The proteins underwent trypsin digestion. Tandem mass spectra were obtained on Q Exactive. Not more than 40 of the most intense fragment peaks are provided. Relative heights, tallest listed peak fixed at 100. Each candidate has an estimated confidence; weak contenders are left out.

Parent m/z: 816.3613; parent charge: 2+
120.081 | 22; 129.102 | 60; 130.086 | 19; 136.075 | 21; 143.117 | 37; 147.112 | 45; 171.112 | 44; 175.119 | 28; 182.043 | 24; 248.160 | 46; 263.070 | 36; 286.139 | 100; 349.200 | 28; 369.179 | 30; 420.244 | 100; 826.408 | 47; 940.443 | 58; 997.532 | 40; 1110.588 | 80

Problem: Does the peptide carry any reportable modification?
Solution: Yes, it has oxidation on M4 and carbamidomethylation on C5.

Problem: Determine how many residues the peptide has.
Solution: The peptide is 14 residues long.

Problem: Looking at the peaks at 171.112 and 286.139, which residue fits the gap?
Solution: With a residue mass of 115.027, aspartate (D) matches the gap of 115.027.

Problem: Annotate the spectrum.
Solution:
y1-H2O	129.102
y1-NH3	130.086
imm Y	136.075
a2	143.117
y1	147.112
b2	171.112
y2	248.160
internal DM[+15.9949]	263.070
b3	286.139
b4-CH4SO	369.179
y4	420.244
y7	826.408
y8	940.443

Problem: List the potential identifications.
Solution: AVDM[+15.9949]C[+57.0215]VNGYWATTK
Posterior probability: 99%